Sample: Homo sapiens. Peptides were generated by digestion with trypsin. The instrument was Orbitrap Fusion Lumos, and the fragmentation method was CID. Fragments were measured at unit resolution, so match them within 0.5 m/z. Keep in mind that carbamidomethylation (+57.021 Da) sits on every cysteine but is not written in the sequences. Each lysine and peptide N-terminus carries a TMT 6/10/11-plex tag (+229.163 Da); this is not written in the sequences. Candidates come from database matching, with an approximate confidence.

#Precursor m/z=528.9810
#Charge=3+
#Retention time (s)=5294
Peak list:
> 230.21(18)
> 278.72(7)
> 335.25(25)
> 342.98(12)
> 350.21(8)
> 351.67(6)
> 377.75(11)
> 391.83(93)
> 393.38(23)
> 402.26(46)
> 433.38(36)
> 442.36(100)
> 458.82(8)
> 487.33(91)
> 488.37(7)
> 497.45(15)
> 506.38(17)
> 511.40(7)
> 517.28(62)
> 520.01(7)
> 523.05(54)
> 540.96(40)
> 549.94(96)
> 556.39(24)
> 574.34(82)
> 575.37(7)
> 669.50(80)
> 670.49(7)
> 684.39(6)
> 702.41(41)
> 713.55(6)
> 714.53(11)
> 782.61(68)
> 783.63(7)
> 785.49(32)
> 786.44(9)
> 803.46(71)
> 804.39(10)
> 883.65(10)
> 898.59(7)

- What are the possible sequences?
  VVQLITQSPSQR, probability 99%

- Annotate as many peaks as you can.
  335.25 (b4++) | 351.67 (y6++) | 393.38 (y7-H2O++) | 402.26 (y7++) | 433.38 (b6-H2O++) | 442.36 (b6++) | 458.82 (y8++) | 487.33 (y4) | 488.37 (y4 isotope) | 497.45 (b7-H2O++) | 506.38 (b7++ or y9-H2O++) | 523.05 (prec-H2O+++) | 540.96 (b8-H2O++) | 549.94 (b8++) | 556.39 (b3) | 574.34 (y5) | 575.37 (y5 isotope) | 669.50 (b4) | 670.49 (b4 isotope) | 684.39 (y6-H2O) | 702.41 (y6) | 782.61 (b5) | 783.63 (b5 isotope) | 803.46 (y7) | 804.39 (y7 isotope) | 883.65 (b6) | 898.59 (y8-H2O)

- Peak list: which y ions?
  y4, y5, y6, y7 and y8.

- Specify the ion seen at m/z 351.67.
  The peak at m/z 351.67 belongs to y6++, i.e. the last 6 residues (QSPSQR), charge 2+.

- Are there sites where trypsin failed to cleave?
  None present.

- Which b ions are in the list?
  b3, b4, b5, b6 and b8.